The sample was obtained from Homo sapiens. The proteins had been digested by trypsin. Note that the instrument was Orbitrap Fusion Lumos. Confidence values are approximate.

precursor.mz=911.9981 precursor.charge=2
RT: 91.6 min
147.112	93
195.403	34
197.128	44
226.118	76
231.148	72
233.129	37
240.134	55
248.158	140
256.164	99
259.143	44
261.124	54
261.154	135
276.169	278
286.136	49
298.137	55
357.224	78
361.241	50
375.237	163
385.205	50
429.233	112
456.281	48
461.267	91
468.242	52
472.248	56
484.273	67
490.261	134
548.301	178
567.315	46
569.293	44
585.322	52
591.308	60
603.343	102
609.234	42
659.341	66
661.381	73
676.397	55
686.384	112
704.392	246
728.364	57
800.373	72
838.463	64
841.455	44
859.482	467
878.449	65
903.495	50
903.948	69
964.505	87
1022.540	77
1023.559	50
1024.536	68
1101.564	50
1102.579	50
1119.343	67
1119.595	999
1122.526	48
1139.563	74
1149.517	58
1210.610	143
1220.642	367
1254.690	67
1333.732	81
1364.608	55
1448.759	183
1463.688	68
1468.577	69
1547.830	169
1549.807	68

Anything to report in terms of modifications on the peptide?
Modifications to report: none.

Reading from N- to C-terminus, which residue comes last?
Lysine, K.

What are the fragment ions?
{"y1 +K": 147.112, "y2 +N": 261.154, "y4 +SI": 461.267, "y5 +S": 548.301, "y6 +I": 661.381, "y8 +PT": 859.482, "y9 +Y": 1022.540, "y10 +P": 1119.595, "y11 +T": 1220.642, "y12 +L": 1333.732, "y13 +D": 1448.759, "y14 +V": 1547.830, "y15²⁺ +K": 838.463, "b2 +FK": 276.169, "b3 +V": 375.237, "b4 +D": 490.261, "b5 +L": 603.343, "b6 +T": 704.392, "b8 +PY": 964.505, "y10-NH3": 1102.579, "b2-NH3": 259.143, "b3-H2O": 357.224, "b4-H2O": 472.248, "b6-H2O": 686.384, "a6": 676.397, "int VDLT": 429.233, "int KVDL": 456.281}

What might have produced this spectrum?
FKVDLTPYPTISSINK, high
Likely co-fragmented peptide: KEENLADWYSQVITK (2+), giving y2 248.158, y3 361.241, b7 800.373, y8 1024.536, y9 1139.563, b9 1149.517, b11 1364.608